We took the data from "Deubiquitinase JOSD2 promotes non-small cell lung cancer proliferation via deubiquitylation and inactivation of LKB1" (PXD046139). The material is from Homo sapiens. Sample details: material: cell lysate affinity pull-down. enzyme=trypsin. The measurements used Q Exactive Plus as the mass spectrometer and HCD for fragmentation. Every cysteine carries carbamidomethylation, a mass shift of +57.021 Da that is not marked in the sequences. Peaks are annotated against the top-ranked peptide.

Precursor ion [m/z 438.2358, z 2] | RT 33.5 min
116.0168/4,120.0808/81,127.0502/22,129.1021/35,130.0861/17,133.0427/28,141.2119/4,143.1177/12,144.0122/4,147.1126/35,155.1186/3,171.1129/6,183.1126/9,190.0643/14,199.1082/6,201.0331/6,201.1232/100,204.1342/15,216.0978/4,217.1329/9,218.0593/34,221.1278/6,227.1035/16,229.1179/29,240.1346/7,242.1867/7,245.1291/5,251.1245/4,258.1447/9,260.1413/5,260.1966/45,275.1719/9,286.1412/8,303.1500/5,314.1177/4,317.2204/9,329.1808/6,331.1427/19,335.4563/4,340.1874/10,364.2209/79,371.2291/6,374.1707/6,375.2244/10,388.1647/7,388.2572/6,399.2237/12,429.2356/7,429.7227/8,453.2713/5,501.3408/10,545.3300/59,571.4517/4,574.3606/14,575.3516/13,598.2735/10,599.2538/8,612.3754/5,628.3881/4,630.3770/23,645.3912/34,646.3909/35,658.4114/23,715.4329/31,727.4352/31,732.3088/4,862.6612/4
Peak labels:
* 545.3300 = y5
* 260.1966 = y2
* 147.1126 = y1
* 129.1021 = y1-H2O
* 218.0593 = b2
* 715.4329 = y7
* 133.0427 = a1
* 658.4114 = y6
* 331.1427 = b3
* 130.0861 = y1-NH3
* 190.0643 = a2
* 399.2237 = int. LGLD
* 375.2244 = y3
* 286.1412 = int. GLD
* 429.7227 = precursor-NH3 2+
* 429.2356 = precursor-H2O 2+
* 242.1867 = y2-H2O
* 388.1647 = b4
* 303.1500 = a3
Call: CGLGLDLK
Probability correct: 99%
PTMs: only the fixed ones
Chemical formula: C37H66N10O12S
Explained intensity: 36%
Protein: Chromobox protein homolog 2 (CBX2, Q14781)
Location: 284-291
Taxon: Homo sapiens
Precursor neutral mass: 874.457 Da
Order not fixed by the main ion series: none